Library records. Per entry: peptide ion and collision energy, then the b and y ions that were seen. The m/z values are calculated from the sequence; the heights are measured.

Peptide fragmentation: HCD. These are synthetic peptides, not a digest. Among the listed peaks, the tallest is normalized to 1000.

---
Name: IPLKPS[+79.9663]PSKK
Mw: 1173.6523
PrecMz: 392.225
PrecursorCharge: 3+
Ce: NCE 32
moz: [147.113,211.144,230.150,275.208,362.175,362.240,426.223,459.293,531.291,723.344,851.439,964.523]
RelativeIntensity: [580,960,80,190,130,60,310,870,530,1000,370,170]
assignment: ["y1","b2","y4²⁺","y2","y6²⁺","y3","y7²⁺","y4","y9²⁺","y6","y7","y8"]

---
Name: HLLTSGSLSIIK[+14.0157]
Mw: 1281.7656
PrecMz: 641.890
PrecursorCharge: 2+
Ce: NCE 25
moz: [161.128,251.150,364.234,465.282,552.314,609.336,674.445,731.466,818.498,919.546,1032.630,1122.652,1145.714]
RelativeIntensity: [10,800,150,60,20,20,10,100,110,430,1000,20,200]
assignment: ["y1","b2","b3","b4","b5","b6","y6","y7","y8","y9","y10","b11","y11"]

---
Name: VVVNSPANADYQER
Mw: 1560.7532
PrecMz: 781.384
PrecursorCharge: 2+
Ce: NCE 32
moz: [175.119,199.144,298.213,304.162,412.255,432.220,499.287,532.244,575.760,595.283,710.310,781.348,895.390,966.428,1063.480,1150.512,1264.555,1363.624]
RelativeIntensity: [60,560,80,30,30,50,60,260,80,240,150,180,220,130,1000,290,380,180]
assignment: ["y1","b2","b3","y2","b4","y3","b5","y9²⁺","y10²⁺","y4","y5","y6","y7","y8","y9","y10","y11","y12"]

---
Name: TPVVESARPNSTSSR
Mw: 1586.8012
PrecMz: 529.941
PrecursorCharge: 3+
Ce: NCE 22
moz: [199.108,298.176,397.245,420.732,452.733,488.252,526.287,531.768,596.289,613.319,645.823,695.358,743.884,748.358]
RelativeIntensity: [160,230,150,40,30,80,60,310,900,10,1000,770,110,20]
assignment: ["b2","b3","b4","b8²⁺","y8²⁺","y9²⁺","b5","y10²⁺","y11²⁺","b6","y12²⁺","y13²⁺","y14²⁺","y7"]

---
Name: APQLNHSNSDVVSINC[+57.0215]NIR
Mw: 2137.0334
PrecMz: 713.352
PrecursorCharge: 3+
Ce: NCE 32
moz: [169.097,175.119,288.203,297.156,338.663,395.205,402.246,410.240,431.712,438.721,475.228,532.741,562.277,582.276,661.342,675.326,676.320,748.374,789.404,862.417,876.436,921.450,949.449,975.504,1064.476,1074.572,1163.544,1189.599,1262.612,1276.631,1477.706]
RelativeIntensity: [50,80,20,20,20,10,50,20,20,10,20,670,150,120,40,10,580,20,270,20,1000,10,10,390,320,60,220,30,40,20,10]
assignment: ["b2","y1","y2","b3","y5²⁺","y6²⁺","y3","b4","b8²⁺","y7²⁺","b9²⁺","b10²⁺","y4","b11²⁺","b6","b13²⁺","y5","b7","y6","b8","y7","y16²⁺","b9","y8","b10","y9","b11","y10","b12","y11","y13"]

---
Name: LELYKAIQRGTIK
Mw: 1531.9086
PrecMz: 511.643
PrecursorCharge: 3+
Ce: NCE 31
moz: [147.113,243.134,260.197,356.218,408.259,418.266,443.777,507.825,519.281,558.332,574.367,589.356,637.367,645.898,693.909,702.426,710.420,815.510,886.547,1014.642]
RelativeIntensity: [240,610,40,90,10,20,110,330,20,20,30,510,150,1000,50,90,570,50,120,30]
assignment: ["y1","b2","y2","b3","y7²⁺","y4","y8²⁺","y9²⁺","b4","b9²⁺","y5","y10²⁺","b11²⁺","y11²⁺","b12²⁺","y6","y12²⁺","y7","y8","y9"]

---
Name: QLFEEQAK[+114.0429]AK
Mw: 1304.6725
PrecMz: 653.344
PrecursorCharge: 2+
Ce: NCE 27
moz: [147.113,218.150,242.150,389.218,459.238,460.288,531.325,532.772,589.314,647.304,659.383,788.426,917.469,1064.537,1159.574,1177.621]
RelativeIntensity: [130,190,270,100,40,190,270,210,50,40,300,480,430,1000,40,70]
assignment: ["y1","y2","b2","b3","y7²⁺","y3","y4","y8²⁺","y9²⁺","b5","y5","y6","y7","y8","b9","y9"]

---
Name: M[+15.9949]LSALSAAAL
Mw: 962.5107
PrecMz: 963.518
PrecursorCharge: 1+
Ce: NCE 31
moz: [203.139,261.127,348.159,419.196,532.280,619.312,690.349,761.386,832.423]
RelativeIntensity: [52,1000,427,833,396,167,146,188,104]
assignment: ["y2","b2","b3","b4","b5","b6","b7","b8","b9"]

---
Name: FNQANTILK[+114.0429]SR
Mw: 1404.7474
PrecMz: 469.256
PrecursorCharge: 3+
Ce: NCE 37
moz: [175.119,262.119,262.151,309.190,390.177,461.214,504.289,575.257,617.373,676.305,730.457,831.505,945.548,1016.585]
RelativeIntensity: [90,70,150,30,80,50,360,30,1000,40,110,50,40,30]
assignment: ["y1","b2","y2","y4²⁺","b3","b4","y3","b5","y4","b6","y5","y6","y7","y8"]

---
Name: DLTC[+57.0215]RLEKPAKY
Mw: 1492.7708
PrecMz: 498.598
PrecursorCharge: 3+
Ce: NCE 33
moz: [182.081,229.118,239.637,303.684,310.176,330.166,381.213,478.266,502.798,557.290,582.813,592.808,606.361,633.337,646.298,656.856,689.879,888.424,1016.519]
RelativeIntensity: [210,180,50,20,160,20,30,200,20,20,180,10,40,1000,20,100,20,40,40]
assignment: ["y1","b2","y4²⁺","y5²⁺","y2","b3","y3","y4","y8²⁺","b9²⁺","y9²⁺","b10²⁺","y5","y10²⁺","b5","b11²⁺","y11²⁺","b7","b8"]

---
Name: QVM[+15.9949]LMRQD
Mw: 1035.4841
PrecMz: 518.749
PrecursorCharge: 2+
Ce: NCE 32
moz: [134.045,228.134,262.103,375.170,418.204,452.231,549.245,662.329,809.364,908.433]
RelativeIntensity: [60,90,60,50,490,60,730,1000,640,60]
assignment: ["y1","b2","y2","b3","y3","b7²⁺","y4","y5","y6","y7"]

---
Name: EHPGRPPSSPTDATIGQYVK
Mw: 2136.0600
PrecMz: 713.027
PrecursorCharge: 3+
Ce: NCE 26
moz: [147.113,246.181,267.109,409.245,594.325,596.814,780.899,808.456,864.919,879.493,887.460,935.987,994.520]
RelativeIntensity: [20,10,350,10,20,20,20,20,10,30,30,1000,10]
assignment: ["y1","y2","b2","y3","y5","y11²⁺","y15²⁺","y7","b17²⁺","y8","y17²⁺","y18²⁺","y9"]